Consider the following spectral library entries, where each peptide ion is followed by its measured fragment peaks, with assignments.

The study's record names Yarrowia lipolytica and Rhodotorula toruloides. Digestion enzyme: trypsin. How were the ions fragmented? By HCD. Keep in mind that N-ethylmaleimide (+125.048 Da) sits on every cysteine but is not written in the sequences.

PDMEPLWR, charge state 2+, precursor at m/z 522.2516
  141.1010/1
  159.0903/1 (immonium W)
  167.0802/1
  175.1176/8 (y1)
  185.0907/20 (a2)
  197.1271/2
  213.0855/51 (b2)
  214.1535/2
  219.0784/1 (int(DM-CO))
  233.0941/1 (int(ME-CO))
  247.0736/1 (int(DM))
  261.0890/4 (int(ME))
  286.1696/2 (y4²⁺)
  298.1203/1
  316.1308/2 (a3)
  324.1176/2
  326.1152/1 (b3-H2O)
  344.1258/16 (b3)
  344.1710/2 (y2-NH3)
  345.2229/2
  353.1805/1
  361.1970/4 (y2)
  376.1159/2 (int(DME))
  390.2127/1
  427.1632/3
  445.1738/8 (a4)
  455.1578/3 (b4-H2O)
  473.1686/21 (b4)
  474.2812/3 (y3)
  512.7974/9
  513.2468/4 (prec-H2O²⁺)
  545.3392/2
  554.3068/4 (y4-NH3)
  570.2191/1 (b5)
  571.3336/100 (y4)
  673.3970/2
  682.3661/3 (y5-H2O)
  683.3111/1 (b6)
  700.3756/28 (y5)
  759.4104/2
  801.4554/4
  813.4049/1 (y6-H2O)
  831.4160/72 (y6)
  858.4786/2
  928.4325/3 (y7-H2O)
  929.4169/1 (y7-NH3)
  945.5126/3
  946.4420/88 (y7)
  956.4294/2
Posterior probability: 99%

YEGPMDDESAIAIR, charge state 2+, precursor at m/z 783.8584
  127.0858/16
  136.0750/47 (immonium Y)
  155.0812/10
  159.0910/11
  175.1179/12 (y1)
  178.3088/13
  178.3282/16
  188.0696/22
  200.1379/12
  202.0860/6
  205.0965/19
  226.1176/6
  228.1327/13
  260.1948/6
  265.1176/28 (a2)
  278.1122/10
  293.1110/13 (b2)
  318.1808/15
  357.1876/29
  359.2401/19 (y3)
  477.2416/10
  485.7445/9
  524.2684/13
  533.2885/6
  582.2974/20
  599.7661/8
  609.2939/33 (y11²⁺)
  615.7914/8
  624.7961/14
  630.3947/20 (y6)
  637.3480/8
  637.8068/24 (y12²⁺)
  671.2820/8
  672.3354/12
  680.8373/14
  681.3393/52
  684.3435/7
  707.3163/8
  734.3568/8
  743.3613/100
  759.4341/23 (y7)
  765.8398/7
  774.8712/14
  815.4393/14
  868.4126/11
  869.4281/25
  874.4607/33 (y8)
  953.4572/10
  970.4785/14
  971.4735/20 (y9-H2O)
  989.4886/76 (y9)
  1106.5579/10
  1120.5264/28 (y10)
  1133.5420/14
  1134.5385/25
  1217.5730/17 (y11)
  1220.5859/7
  1231.5594/6
  1246.5955/9
  1247.5785/28
  1248.5836/46
  1274.6033/54 (y12)
  1333.6775/12
  1361.6731/22
Posterior probability: 99%

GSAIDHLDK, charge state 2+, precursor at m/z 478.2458
  110.0705/33 (immonium H)
  117.0650/20 (a2)
  129.1015/36 (y1-H2O)
  130.0856/28 (y1-NH3)
  136.0750/31
  145.0599/22 (b2)
  147.1121/33 (y1)
  153.0655/12
  154.0971/10
  157.1325/13
  170.0911/10
  178.3189/33
  182.0920/25
  198.0867/57 (b3-H2O)
  216.0981/12 (b3)
  225.0983/13
  251.1514/9 (int(HL))
  258.1451/21
  262.1392/21 (y2)
  301.1866/12
  314.1555/9 (y5²⁺)
  326.0967/21
  340.5959/11
  354.1926/9
  366.1769/21 (int(IDH))
  370.7010/32 (y6²⁺)
  375.2263/14 (y3)
  378.1567/10
  398.8110/13
  399.8154/94
  401.8249/23
  406.2188/75 (y7²⁺)
  407.6957/22
  416.1970/12
  417.8249/19
  421.2177/13
  429.8044/10
  440.7340/9 (y8-H2O²⁺)
  442.6791/13
  447.8133/9
  449.7359/41 (y8²⁺)
  451.2113/39
  459.8145/97
  468.6646/10
  469.1631/16
  469.2390/41 (prec-H2O²⁺)
  481.2030/16 (int(DHLD))
  495.0682/9
  495.8365/21
  512.2833/32 (y4)
  531.2205/44
  544.2480/24
  549.2906/11
  549.7975/12
  592.7396/11
  618.2529/17
  625.7646/12
  627.3104/100 (y5)
  651.1875/12
  677.3285/15
  679.1797/14
  740.3940/80 (y6)
  809.3826/20 (b8)
  811.4296/53 (y7)
Posterior probability: 99%